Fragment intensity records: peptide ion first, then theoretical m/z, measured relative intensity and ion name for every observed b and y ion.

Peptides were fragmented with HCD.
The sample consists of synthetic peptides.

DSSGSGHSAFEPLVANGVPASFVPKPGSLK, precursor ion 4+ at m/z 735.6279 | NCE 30
- 147.113 = 30 "y1"
- 203.066 = 36 "b2"
- 260.197 = 13 "y2"
- 363.729 = 22 "y7²⁺"
- 409.908 = 17 "y12³⁺"
- 467.188 = 20 "b10²⁺"
- 501.303 = 130 "y5"
- 530.313 = 38 "y10²⁺"
- 531.710 = 87 "b11²⁺"
- 565.832 = 19 "y11²⁺"
- 580.236 = 427 "b12²⁺"
- 614.358 = 1000 "y12²⁺"
- 626.700 = 130 "y19³⁺"
- 628.232 = 44 "b7"
- 636.778 = 171 "b13²⁺"
- 663.893 = 55 "y13²⁺"
- 686.312 = 119 "b14²⁺"
- 692.403 = 113 "y14²⁺"
- 715.264 = 27 "b8"
- 721.831 = 41 "b15²⁺"
- 726.451 = 368 "y7"
- 749.425 = 142 "y15²⁺"
- 784.943 = 231 "y16²⁺"
- 786.301 = 97 "b9"
- 807.363 = 56 "b17²⁺"
- 825.519 = 62 "y8"
- 834.478 = 82 "y17²⁺"
- 933.370 = 124 "b10"
- 939.546 = 51 "y19²⁺"
- 972.588 = 38 "y9"
- 1059.620 = 51 "y10"
- 1062.412 = 441 "b11"
- 1227.710 = 521 "y12"
- 1253.676 = 42 "y25²⁺"
- 1272.549 = 162 "b13"
- 1371.618 = 31 "b14"

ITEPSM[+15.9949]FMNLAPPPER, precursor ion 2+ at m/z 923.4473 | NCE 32
- 175.119 = 52 "y1"
- 215.139 = 23 "b2"
- 401.214 = 53 "y3"
- 498.267 = 142 "y4"
- 595.320 = 1000 "y5"
- 666.357 = 228 "y6"
- 751.860 = 65 "y13²⁺"
- 779.441 = 92 "y7"
- 893.484 = 158 "y8"
- 1024.524 = 133 "y9"
- 1171.593 = 119 "y10"
- 1180.538 = 8 "b10"
- 1251.575 = 9 "b11"
- 1318.628 = 16 "y11"
- 1405.660 = 28 "y12"
- 1502.713 = 78 "y13"
- 1631.756 = 11 "y14"

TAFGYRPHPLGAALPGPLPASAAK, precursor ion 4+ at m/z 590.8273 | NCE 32
- 145.097 = 42 "y3²⁺"
- 147.113 = 35 "y1"
- 173.092 = 39 "b2"
- 218.150 = 33 "y2"
- 272.658 = 171 "y6²⁺"
- 289.187 = 32 "y3"
- 320.160 = 8 "b3"
- 329.200 = 3 "y7²⁺"
- 376.219 = 88 "y4"
- 377.182 = 3 "b4"
- 377.727 = 141 "y8²⁺"
- 406.237 = 9 "y9²⁺"
- 447.256 = 55 "y5"
- 454.764 = 266 "y10²⁺"
- 465.733 = 65 "b8²⁺"
- 514.259 = 30 "b9²⁺"
- 536.288 = 2 "b16³⁺"
- 540.245 = 2 "b5"
- 544.309 = 1000 "y6"
- 570.801 = 91 "b10²⁺"
- 599.312 = 161 "b11²⁺"
- 634.830 = 498 "b12²⁺"
- 657.393 = 78 "y7"
- 670.349 = 999 "b13²⁺"
- 691.374 = 8 "b21³⁺"
- 696.346 = 20 "b6"
- 726.891 = 419 "b14²⁺"
- 754.446 = 125 "y8"
- 775.417 = 8 "b15²⁺"
- 803.928 = 236 "b16²⁺"
- 811.467 = 142 "y9"
- 908.520 = 59 "y10"
- 908.996 = 3 "b18²⁺"
- 930.458 = 109 "b8"
- 992.560 = 2 "y20²⁺"
- 1140.595 = 7 "b10"
- 1197.616 = 3 "b11"
- 1268.653 = 5 "b12"
- 1339.691 = 16 "b13"
- 1452.775 = 12 "b14"

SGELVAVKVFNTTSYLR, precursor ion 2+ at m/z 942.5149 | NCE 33
- 145.061 = 78 "b2"
- 175.119 = 105 "y1"
- 274.103 = 712 "b3"
- 288.203 = 16 "y2"
- 387.187 = 644 "b4"
- 451.266 = 16 "y3"
- 486.256 = 289 "b5"
- 538.298 = 16 "y4"
- 557.293 = 475 "b6"
- 614.838 = 161 "y10²⁺"
- 639.346 = 75 "y5"
- 656.361 = 163 "b7"
- 664.372 = 101 "y11²⁺"
- 699.891 = 115 "y12²⁺"
- 740.394 = 122 "y6"
- 749.425 = 117 "y13²⁺"
- 784.456 = 26 "b8"
- 805.967 = 90 "y14²⁺"
- 854.437 = 197 "y7"
- 870.488 = 15 "y15²⁺"
- 883.525 = 193 "b9"
- 1001.505 = 742 "y8"
- 1030.593 = 44 "b10"
- 1100.573 = 839 "y9"
- 1144.636 = 16 "b11"
- 1228.668 = 1000 "y10"
- 1327.737 = 452 "y11"
- 1398.774 = 679 "y12"
- 1497.842 = 146 "y13"